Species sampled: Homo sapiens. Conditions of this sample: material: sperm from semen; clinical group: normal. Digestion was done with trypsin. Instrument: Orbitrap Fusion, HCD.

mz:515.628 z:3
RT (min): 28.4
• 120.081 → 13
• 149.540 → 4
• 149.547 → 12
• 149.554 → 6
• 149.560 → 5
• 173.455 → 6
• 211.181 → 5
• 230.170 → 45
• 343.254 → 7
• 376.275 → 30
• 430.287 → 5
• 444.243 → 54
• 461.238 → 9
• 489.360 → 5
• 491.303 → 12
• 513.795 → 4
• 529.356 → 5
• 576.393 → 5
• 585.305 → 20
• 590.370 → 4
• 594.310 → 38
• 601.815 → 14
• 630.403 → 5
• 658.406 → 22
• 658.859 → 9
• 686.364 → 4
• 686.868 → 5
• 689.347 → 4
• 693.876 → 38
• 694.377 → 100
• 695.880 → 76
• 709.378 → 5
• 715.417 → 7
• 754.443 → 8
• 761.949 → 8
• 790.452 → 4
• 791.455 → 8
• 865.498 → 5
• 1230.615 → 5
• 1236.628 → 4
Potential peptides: unassigned
Observed mass: 1543.862 Da